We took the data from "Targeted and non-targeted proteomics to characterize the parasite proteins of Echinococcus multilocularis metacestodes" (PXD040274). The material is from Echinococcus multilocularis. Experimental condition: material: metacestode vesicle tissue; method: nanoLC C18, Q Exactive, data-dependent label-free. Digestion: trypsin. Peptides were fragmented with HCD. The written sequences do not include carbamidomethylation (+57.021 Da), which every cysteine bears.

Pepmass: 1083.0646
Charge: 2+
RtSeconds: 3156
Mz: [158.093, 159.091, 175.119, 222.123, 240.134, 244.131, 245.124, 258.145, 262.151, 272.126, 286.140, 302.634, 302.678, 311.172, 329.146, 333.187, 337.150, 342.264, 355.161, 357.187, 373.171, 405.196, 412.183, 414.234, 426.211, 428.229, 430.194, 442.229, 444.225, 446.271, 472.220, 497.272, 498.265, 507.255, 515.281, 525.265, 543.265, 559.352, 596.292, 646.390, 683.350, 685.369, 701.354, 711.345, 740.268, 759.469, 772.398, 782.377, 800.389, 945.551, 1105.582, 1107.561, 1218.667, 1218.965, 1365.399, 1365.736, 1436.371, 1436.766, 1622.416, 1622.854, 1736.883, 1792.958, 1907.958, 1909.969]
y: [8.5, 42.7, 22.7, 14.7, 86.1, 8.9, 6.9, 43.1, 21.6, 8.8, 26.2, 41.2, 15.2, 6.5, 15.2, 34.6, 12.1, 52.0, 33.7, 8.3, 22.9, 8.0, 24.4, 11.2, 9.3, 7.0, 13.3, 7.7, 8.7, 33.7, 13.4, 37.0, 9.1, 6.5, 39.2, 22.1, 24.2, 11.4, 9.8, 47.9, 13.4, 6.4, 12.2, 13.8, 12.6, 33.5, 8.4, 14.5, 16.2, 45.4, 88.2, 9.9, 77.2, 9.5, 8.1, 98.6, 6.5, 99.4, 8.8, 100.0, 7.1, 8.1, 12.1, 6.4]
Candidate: EKDGIWAFLCWLSILASR (firm, 99%)
Calculated monoisotopic mass: 2164.1139 Da
Precursor error: +0.3 ppm
Bonds covered: 16 of 17
Taxon: Echinococcus multilocularis
Observed mass: 2164.115 Da
Order not shown by the fragments: E1-K2
Peak annotations: 175.119 is y1 +R | 262.151 is y2 +S | 333.187 is y3 +A | 446.271 is y4 +L | 559.352 is y5 +I | 646.390 is y6 +S | 759.469 is y7 +L | 945.551 is y8 +W | 1105.582 is y9 +C | 1218.667 is y10 +L | 1365.736 is y11 +F | 1436.766 is y12 +A | 1622.854 is y13 +W | 1792.958 is y15 +GI | 258.145 is b2 +EK | 373.171 is b3 +D | 430.194 is b4 +G | 800.389 is b7 +IWA | 158.093 is y1-NH3 | 245.124 is y2-NH3 | 240.134 is b2-H2O | 355.161 is b3-H2O | 412.183 is b4-H2O | 525.265 is b5-H2O | 711.345 is b6-H2O | 782.377 is b7-H2O | 772.398 is a7 | 244.131 is int. KD | 286.140 is int. DGI | 414.234 is int. KDGI | 428.229 is int. GIWA | 472.220 is int. DGIW | 159.091 is imm W